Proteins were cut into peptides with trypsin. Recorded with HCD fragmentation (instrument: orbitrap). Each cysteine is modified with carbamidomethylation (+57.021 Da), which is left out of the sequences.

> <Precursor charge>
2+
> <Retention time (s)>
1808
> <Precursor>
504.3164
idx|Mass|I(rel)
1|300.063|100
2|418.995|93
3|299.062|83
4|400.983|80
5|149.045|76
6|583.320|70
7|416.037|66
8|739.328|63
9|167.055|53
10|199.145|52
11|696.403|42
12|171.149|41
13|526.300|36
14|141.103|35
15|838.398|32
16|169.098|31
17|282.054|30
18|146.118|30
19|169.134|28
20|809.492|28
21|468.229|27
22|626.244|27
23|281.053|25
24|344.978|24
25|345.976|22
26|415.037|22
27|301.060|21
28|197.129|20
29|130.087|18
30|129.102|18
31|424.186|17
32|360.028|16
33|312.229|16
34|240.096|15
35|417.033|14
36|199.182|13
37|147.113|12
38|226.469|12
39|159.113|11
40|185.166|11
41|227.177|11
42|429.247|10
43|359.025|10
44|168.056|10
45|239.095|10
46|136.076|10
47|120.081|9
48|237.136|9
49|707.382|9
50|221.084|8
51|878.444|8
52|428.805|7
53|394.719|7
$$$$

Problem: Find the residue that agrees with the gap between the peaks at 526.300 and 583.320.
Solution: Peak-to-peak difference 57.020; matches glycine (G), residue mass 57.021.

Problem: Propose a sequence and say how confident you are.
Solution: VVLLGPPGAGK
Match confidence: 0.99

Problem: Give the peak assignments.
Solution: {"y(1)-H2O+": 129.102, "y(1)-NH3+": 130.087, "y(1)+": 147.113, "a(2)+": 171.149, "b(2)+": 199.145, "b(3)+": 312.229, "y(5)+": 429.247, "y(6)+": 526.300, "y(7)+": 583.320, "y(8)+": 696.403, "y(9)+": 809.492}

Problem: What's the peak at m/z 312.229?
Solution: m/z 312.229 is identified as b(3)+, representing the first 3 residues (VVL), charge 1+.